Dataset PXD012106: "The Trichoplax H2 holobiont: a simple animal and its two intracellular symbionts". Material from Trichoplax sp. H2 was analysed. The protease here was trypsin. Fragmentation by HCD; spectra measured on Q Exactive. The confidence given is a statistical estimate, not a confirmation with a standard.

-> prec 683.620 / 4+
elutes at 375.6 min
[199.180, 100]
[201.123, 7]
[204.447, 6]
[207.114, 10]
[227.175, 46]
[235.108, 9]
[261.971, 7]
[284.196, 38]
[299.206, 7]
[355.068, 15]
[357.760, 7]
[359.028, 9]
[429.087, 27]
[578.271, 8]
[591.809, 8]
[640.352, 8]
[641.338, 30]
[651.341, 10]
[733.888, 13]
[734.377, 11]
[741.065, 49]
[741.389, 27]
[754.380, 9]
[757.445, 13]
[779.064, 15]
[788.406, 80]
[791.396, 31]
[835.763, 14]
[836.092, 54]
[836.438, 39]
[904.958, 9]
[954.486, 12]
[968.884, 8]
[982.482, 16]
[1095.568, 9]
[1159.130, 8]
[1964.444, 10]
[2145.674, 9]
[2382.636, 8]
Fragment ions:
m/z 578.271: y6
m/z 788.406: y8
m/z 982.482: y10
m/z 1095.568: y11
m/z 591.809: y12(2+)
m/z 641.338: y13(2+)
m/z 733.888: y16(2+)
m/z 791.396: y17(2+)
m/z 904.958: y19(2+)
m/z 954.486: y20(2+)
m/z 779.064: y24(3+)
m/z 835.763: y26(3+)
m/z 227.175: b2
m/z 284.196: b3
m/z 199.180: a2
m/z 201.123: SL internal
Possible identities:
  LLGLDPSKVNIDGGAVSLGHPIGMSGAR (prob. 90%)
Formula: C118H199N35O37S; Calculated monoisotopic mass: 2730.4487 Da; Explained intensity: 55%; Bonds covered: 13 of 27; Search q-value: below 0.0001; Order taken from the database: D5-K8, N10-I11, G13-A15, G19-H20, P21-I22, G23-R28